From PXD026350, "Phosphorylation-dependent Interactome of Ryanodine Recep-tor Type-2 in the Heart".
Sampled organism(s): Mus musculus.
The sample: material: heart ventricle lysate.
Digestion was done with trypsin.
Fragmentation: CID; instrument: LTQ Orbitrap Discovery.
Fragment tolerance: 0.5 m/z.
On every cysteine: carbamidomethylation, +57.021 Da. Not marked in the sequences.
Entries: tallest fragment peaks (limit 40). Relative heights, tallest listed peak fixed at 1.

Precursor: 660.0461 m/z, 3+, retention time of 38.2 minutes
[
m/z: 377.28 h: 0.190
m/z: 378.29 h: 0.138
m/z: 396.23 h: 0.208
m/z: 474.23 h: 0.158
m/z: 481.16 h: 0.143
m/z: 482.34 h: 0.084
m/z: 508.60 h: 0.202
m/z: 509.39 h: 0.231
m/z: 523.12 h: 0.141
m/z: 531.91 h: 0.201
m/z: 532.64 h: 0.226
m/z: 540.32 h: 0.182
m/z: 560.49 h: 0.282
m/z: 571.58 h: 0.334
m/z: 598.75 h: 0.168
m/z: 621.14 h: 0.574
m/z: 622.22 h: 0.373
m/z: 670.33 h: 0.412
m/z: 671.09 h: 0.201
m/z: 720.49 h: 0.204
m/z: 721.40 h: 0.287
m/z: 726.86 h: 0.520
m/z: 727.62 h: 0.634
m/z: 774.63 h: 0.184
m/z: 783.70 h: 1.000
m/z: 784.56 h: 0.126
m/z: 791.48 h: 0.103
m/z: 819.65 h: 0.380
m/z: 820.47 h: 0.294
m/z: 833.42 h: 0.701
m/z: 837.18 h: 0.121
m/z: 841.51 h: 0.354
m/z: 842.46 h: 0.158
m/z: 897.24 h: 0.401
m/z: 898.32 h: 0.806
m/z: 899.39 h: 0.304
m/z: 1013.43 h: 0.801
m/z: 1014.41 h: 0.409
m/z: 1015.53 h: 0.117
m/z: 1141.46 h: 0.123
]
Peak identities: y3 +TTR = 377.28; y4 +Y = 540.32; y7 +PGF = 841.51; y8 +G = 898.32; y9 +D = 1013.43; y10 +K = 1141.46; y10(2+) = 571.58; y11(2+) +V = 621.14; y12(2+) +V = 670.33; y13(2+) +I = 726.86; y14(2+) +I = 783.70; y15(2+) +V = 833.42; y16(2+) +K = 897.24; y14-H2O(2+) = 774.63; b4-NH3 = 396.23; b5-NH3 = 509.39; b7-NH3 = 721.40; b10-H2O(2+) = 531.91; b11-H2O(2+) = 560.49; y7 13C = 842.46; y8 13C = 899.39; y9 13C = 1014.41
Suggested sequence: QGKVIIVVKDGPGFYTTR (99%)
Chemical formula: C91H148N24O25
Error: +5.9 ppm
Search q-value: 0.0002
Taxon: Mus musculus
Order not shown by the fragments: Q1-G2, P12-F14, T16-R18